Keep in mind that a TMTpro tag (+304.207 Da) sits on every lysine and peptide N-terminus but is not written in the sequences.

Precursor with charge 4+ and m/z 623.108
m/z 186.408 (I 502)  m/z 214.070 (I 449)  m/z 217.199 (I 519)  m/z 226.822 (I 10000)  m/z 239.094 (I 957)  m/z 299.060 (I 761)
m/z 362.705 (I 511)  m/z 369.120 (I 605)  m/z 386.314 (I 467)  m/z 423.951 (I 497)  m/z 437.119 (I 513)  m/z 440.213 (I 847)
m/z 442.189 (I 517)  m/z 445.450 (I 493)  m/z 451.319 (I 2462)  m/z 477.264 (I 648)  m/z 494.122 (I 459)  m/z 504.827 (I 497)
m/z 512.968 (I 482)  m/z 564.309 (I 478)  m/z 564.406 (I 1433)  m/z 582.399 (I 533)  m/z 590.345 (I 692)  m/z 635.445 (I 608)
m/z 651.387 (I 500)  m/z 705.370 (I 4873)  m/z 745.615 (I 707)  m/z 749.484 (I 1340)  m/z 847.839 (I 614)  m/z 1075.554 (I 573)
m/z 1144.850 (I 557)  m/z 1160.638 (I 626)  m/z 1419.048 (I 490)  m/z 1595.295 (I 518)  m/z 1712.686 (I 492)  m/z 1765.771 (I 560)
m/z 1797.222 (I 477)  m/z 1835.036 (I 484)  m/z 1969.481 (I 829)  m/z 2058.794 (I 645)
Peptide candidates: {"GDIDIADALPVDQLNALK": 0.99}
Chemical formula: C98[13C]14H187N23[15N]4O35
Calculated monoisotopic mass: 2488.4034 Da
Share of listed intensity explained: 35%
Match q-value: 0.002
Marked peaks: b4+ at 705.370, y1+ at 451.319, y2+ at 564.406, y4+ at 749.484, internal-PVDQ at 440.213, b3+ at 590.345, b2+ at 477.264, y3+ at 635.445, b8+ at 1075.554, y9++ at 651.387

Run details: The proteins underwent trypsin digestion. The instrument in this experiment was Orbitrap Fusion Lumos.